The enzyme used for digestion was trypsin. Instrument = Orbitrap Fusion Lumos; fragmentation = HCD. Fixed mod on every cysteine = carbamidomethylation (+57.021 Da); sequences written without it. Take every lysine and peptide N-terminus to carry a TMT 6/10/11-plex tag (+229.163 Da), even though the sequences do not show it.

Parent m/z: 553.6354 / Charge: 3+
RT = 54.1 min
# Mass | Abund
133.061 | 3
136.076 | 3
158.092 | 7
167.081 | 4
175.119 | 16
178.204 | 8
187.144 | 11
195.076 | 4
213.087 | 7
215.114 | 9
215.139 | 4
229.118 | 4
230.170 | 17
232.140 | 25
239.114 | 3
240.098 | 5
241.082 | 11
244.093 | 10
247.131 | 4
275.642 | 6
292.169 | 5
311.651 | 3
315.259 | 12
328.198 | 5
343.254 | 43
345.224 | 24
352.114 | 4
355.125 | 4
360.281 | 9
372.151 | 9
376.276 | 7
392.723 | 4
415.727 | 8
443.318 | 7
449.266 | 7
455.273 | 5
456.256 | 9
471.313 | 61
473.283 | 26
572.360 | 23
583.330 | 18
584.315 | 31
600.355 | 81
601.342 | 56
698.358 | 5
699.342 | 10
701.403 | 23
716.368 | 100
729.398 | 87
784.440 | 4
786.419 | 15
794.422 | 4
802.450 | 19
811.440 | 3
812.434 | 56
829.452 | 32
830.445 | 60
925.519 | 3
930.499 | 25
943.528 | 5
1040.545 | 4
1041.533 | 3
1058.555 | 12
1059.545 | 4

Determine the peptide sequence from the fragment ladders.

For the precursor at m/z 553.6354 in charge state 3+, the neutral mass is 1657.884 Da.

y-ion series, C-terminus onward, starting at 19.018 (water plus a proton):
y1 175.119: +156.101 = R
y2 232.140: +57.021 = G
y3 345.224: +113.084 = L/I
y4 473.283: +128.059 = Q
y5 601.342: +128.059 = Q
y6 716.368: +115.026 = D
y7 829.452: +113.084 = L/I
y8 930.499: +101.047 = T
y9 1059.545: +129.046 = E
Intact peptide (MH+) less the final y ion: 599.35 = a gap, left open

b series, reading in from the N-terminus, initial value a proton (1.007):
b1 343.254: +342.247 = L/I with the terminal +229.16
b2 471.313: +128.059 = Q
b3 600.355: +129.042 = E
b4 729.398: +129.043 = E
b5 830.445: +101.047 = T
b6 943.528: +113.083 = L/I
b7 1058.555: +115.027 = D

The peptide that matches is LQEETLDQQLGR, with a calculated mass of 1657.884 Da. The ladders do not distinguish L from I.

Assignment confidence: 0.99
Matched peaks:
mz,ion
158.092,y1-NH3+
175.119,y1+
187.144,int. TL-CO
215.114,y2-NH3+
215.139,int. TL
229.118,int. LD
230.170,tag ion
232.140,y2+
244.093,int. DQ
315.259,a1+
328.198,y3-NH3+
343.254,b1+
345.224,y3+
372.151,int. DQQ
443.318,a2+
455.273,y4-H2O+
456.256,y4-NH3+
471.313,b2+
473.283,y4+
572.360,a3+
583.330,b3-NH3+
584.315,y5-NH3+
600.355,b3+
601.342,y5+
698.358,y6-H2O+
699.342,y6-NH3+
701.403,a4+
716.368,y6+
729.398,b4+
802.450,a5+
811.440,y7-H2O+
812.434,b5-H2O+
829.452,y7+
830.445,b5+
925.519,b6-H2O+
930.499,y8+
943.528,b6+
1040.545,b7-H2O+
1041.533,b7-NH3+
1058.555,b7+
1059.545,y9+